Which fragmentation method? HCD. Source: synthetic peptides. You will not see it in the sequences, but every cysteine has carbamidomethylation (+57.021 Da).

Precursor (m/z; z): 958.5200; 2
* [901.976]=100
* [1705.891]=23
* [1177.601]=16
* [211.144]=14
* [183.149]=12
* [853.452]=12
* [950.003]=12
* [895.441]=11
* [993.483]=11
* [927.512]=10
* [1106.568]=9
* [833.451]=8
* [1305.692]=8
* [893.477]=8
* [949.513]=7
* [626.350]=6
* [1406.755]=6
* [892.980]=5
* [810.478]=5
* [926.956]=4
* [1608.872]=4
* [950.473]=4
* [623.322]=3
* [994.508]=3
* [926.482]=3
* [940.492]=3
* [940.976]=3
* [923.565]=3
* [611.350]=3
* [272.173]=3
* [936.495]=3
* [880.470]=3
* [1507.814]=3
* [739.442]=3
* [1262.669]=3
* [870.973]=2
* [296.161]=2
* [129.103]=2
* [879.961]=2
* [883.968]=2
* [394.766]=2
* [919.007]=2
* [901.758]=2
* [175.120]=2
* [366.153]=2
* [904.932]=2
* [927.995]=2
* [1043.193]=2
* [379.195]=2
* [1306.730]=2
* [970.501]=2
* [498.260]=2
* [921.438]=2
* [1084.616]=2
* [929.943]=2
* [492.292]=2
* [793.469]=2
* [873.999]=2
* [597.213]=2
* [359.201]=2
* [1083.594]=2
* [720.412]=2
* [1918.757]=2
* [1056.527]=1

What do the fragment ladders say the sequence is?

The precursor sits at m/z 958.5200 with charge 2+, so the neutral mass is 1915.025 Da.

Beginning at water plus a proton (19.018), read the y ions from the C-terminus:
y1 175.120: +156.102 = R
y2 272.173: +97.053 = P
y3 359.201: +87.028 = S
y5 623.322: +264.121 = maybe T + Y; order not shown
y7 833.451: +210.129 = maybe L/I + P; order not shown
y8 993.483: +160.032 = C(+57.02)
y9 1106.568: +113.085 = L/I
y10 1177.601: +71.033 = A
y11 1305.692: +128.091 = K
y12 1406.755: +101.063 = T
y13 1507.814: +101.059 = T
y14 1608.872: +101.058 = T
MH+ minus the last y ion: 307.16 = unidentified residues

We read the b series from the N-terminus, starting from a proton (1.007):
b2 211.144: +210.137 = maybe L/I + P; order not shown
b 611.350: +400.206 = unidentified residues
b 739.442: +128.092 = K
b 810.478: +71.036 = A
b 923.565: +113.087 = L/I
b 1083.594: +160.029 = C(+57.02)

Given the precursor mass, the b ion at 211.144 and the y ion at 1608.872 break bonds that are 97.02 apart: P

Sequence with mass gaps: [210.137 Da]PTTTKALC[210.129 Da][264.121 Da]SPR. L is written for L/I.

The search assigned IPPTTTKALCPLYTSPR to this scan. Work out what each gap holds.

The gap of 210.137 is IP, calculated 210.137.
The gap of 210.129 is PL, calculated 210.137.
The gap of 264.121 is YT, calculated 264.111.
Total: 1915.024 Da calculated, 1915.025 Da from the precursor.

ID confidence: secure
Peak assignments: 175.120 (y1), 183.149 (a2), 211.144 (b2), 272.173 (y2), 296.161 (int(PPT)), 359.201 (y3), 498.260 (int(PPTTT)), 611.350 (b6), 623.322 (y5), 626.350 (int(PPTTTK)), 739.442 (b7), 810.478 (b8), 833.451 (y7), 853.452 (y15²⁺), 892.980 (y16-H2O²⁺), 893.477 (y16-NH3²⁺), 901.976 (y16²⁺), 923.565 (b9), 949.513 (prec-H2O²⁺), 950.003 (prec-NH3²⁺), 993.483 (y8), 1083.594 (b10), 1106.568 (y9), 1177.601 (y10), 1305.692 (y11), 1406.755 (y12), 1507.814 (y13), 1608.872 (y14), 1705.891 (y15)